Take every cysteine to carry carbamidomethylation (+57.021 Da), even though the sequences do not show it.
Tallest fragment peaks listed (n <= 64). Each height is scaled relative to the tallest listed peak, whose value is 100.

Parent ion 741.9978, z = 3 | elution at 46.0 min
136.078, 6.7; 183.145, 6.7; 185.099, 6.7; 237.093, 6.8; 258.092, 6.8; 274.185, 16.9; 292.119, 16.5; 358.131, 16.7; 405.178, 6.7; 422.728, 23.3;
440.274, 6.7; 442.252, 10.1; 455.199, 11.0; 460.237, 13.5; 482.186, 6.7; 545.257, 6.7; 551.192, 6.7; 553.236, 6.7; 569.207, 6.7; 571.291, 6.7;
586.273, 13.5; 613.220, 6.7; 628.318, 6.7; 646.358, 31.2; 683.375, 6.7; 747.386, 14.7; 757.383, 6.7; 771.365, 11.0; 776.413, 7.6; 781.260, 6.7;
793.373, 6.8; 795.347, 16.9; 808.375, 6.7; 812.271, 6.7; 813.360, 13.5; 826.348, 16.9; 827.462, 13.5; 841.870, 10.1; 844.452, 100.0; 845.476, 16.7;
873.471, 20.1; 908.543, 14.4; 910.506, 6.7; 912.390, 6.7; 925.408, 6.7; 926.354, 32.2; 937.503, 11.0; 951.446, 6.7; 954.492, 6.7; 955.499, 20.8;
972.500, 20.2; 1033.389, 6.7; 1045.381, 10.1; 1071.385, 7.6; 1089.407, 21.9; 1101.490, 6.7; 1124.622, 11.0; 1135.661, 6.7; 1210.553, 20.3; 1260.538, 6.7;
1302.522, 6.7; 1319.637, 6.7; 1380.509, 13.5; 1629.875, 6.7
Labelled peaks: y2 +VR (274.185), y6 (646.358), y7 +T (747.386), y8 +P (844.452), y8++ (422.728), y9 +Q (972.500), b5 (569.207), b8 +PEM (926.354), b9 +Y (1089.407), b11 +YQ (1380.509), y9-H2O (954.492), y9-NH3 (955.499), y13-NH3++ (771.365), b5-H2O (551.192), b9-H2O (1071.385), immonium Y (136.078)
Best match: TYGCSPEMYYQPTSVGEVR
Match confidence: highly likely, 90%
Could also be: nothing close
Molecular formula: C96H142N24O33S2 | Calculated monoisotopic mass: 2222.9613 Da | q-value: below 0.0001 | Residues whose order the peaks leave open: T1-S5, P6-M8, S14-E17, V18-R19

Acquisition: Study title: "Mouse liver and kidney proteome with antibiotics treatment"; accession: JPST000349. Sample organism: Mus musculus. Proteolysis was carried out with trypsin. Mass spectrometer used: TripleTOF 5600.